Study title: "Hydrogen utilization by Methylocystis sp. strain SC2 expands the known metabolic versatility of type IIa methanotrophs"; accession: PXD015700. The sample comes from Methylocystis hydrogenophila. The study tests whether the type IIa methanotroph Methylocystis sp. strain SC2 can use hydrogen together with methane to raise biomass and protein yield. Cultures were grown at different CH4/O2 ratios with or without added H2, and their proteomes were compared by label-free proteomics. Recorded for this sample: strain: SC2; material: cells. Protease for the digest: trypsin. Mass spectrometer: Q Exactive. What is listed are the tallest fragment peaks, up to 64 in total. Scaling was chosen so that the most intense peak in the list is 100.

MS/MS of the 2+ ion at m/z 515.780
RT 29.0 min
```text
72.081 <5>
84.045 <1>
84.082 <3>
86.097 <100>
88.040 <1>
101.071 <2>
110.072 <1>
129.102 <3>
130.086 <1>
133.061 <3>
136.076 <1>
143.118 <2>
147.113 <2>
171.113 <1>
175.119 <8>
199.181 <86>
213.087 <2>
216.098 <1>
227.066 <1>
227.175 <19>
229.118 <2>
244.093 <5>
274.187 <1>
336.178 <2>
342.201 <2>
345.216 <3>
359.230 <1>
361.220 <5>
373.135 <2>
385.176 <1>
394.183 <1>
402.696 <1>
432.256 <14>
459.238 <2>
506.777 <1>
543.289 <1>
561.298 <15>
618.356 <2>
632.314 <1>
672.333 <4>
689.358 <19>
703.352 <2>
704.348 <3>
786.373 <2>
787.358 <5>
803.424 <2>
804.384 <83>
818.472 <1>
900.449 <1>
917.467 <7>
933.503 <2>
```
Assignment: LIDQEASVR - 0.99
Mods: none
Chemical formula: C43H75N13O16
Theoretical neutral mass: 1029.5455 Da
Explained intensity: 91%
Precursor neutral mass: 1029.545 Da
Order not shown by the fragments: none
Matched peaks:
imm V 72.081
imm E-H2O 84.045
imm L/I 86.097
imm D 88.040
imm Q 101.071
y1 175.119
a2 199.181
internal DQ-CO 216.098
b2 227.175
internal ID 229.118
internal DQ 244.093
y2 274.187
y6-H2O²⁺ 336.178
b3 342.201
y3 361.220
internal DQE 373.135
y7-NH3²⁺ 394.183
y7²⁺ 402.696
y4 432.256
y8²⁺ 459.238
prec-H2O²⁺ 506.777
y5-H2O 543.289
y5 561.298
y6-NH3 672.333
y6 689.358
y7-H2O 786.373
y7-NH3 787.358
y7 804.384
y8-NH3 900.449
y8 917.467